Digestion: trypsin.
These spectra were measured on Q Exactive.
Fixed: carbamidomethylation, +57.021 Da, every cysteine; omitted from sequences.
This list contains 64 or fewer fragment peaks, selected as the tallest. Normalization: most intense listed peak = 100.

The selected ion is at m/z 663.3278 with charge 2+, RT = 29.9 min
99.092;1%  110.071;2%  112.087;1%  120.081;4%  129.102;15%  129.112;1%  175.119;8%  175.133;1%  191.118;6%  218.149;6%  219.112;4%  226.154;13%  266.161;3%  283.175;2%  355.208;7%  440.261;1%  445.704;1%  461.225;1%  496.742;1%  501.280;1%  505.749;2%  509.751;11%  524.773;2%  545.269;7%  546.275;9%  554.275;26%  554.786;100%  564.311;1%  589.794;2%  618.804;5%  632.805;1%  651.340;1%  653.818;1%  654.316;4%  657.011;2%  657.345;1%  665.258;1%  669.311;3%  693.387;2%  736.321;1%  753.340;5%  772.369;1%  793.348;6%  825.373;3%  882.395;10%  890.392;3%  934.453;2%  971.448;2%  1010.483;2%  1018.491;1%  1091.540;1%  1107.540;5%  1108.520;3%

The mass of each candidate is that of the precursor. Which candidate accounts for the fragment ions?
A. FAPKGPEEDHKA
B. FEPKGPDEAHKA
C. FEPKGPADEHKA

A, i.e. FAPKGPEEDHKA.

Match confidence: 99%
What each peak is: {"y10 2+": 554.275, "y8": 882.395, "y3": 355.208, "y10-H2O 2+": 545.269, "a2": 191.118, "y2": 218.149, "b11 2+": 618.804, "y10": 1107.540, "p-H2O 2+": 654.316, "Imm-F": 120.081, "b2": 219.112, "y7": 825.373, "y11 2+": 589.794, "Imm-H": 110.071, "b9": 971.448, "y9 2+": 505.749, "y9": 1010.483, "int PKG": 283.175, "int PEEDHK": 736.321, "y9-H2O 2+": 496.742, "b5": 501.280}